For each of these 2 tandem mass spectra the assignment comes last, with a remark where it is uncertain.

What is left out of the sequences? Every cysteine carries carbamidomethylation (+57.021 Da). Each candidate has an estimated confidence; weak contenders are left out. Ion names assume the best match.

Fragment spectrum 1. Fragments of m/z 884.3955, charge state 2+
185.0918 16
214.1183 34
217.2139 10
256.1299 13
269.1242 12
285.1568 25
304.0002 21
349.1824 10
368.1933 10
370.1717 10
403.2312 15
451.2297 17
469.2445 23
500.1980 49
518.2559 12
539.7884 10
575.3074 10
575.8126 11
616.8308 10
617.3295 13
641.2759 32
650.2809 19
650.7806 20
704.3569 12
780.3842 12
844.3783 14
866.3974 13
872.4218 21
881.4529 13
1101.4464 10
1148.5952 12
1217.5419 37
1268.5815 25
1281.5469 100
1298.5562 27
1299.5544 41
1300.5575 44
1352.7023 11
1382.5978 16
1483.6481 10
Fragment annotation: 1281.5469 (y12), 1217.5419 (y12-CH4SO), 214.1183 (b2), 641.2759 (y12^2+), 285.1568 (b3), 469.2445 (b5-H2O), 1382.5978 (y13), 403.2312 (y4), 617.3295 (y6), 704.3569 (y7), 518.2559 (y5), 1483.6481 (y14), 368.1933 (b4-H2O)
Likeliest peptide: VNATTPSDM[Oxidation]MSVN[Deamidated]GQAK
ID confidence: weak
Close rivals: VNATTPSDMM[Oxidation]SVN[Deamidated]GQAK (very weak); VNATTP[Oxidation]SDMMSVN[Deamidated]GQAK (very weak)
Localization is not certain.
Organism: Bos taurus

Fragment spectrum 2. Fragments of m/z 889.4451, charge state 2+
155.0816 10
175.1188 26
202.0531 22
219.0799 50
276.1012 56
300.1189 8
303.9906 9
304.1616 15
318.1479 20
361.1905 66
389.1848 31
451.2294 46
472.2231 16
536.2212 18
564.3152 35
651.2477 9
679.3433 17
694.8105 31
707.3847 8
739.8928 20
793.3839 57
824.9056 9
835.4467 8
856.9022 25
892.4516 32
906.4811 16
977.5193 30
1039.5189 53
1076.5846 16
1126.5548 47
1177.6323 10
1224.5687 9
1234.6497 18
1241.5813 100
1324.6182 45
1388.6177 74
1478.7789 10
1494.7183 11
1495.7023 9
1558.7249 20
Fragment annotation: 977.5193 (y9), 175.1188 (y1), 739.8928 (y14^2+), 1234.6497 (y12), 906.4811 (y8), 1076.5846 (y10), 1177.6323 (y11), 1478.7789 (y14), 835.4467 (y7), 707.3847 (y6), 300.1189 (b3)
Likeliest peptide: SPDPFGTVAAQSLNFAR
ID confidence: moderate

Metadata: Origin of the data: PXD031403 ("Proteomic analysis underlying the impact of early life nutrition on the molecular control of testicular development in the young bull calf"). Sample from Bos taurus. Testis tissue homogenized, digested with PreOmics iST kit; label-free DDA on Q Exactive HF-X with M-Class UPLC, C18 column, 85 min gradient. The sample: material: testes parenchyma. Digest: trypsin. Peptide fragmentation: HCD.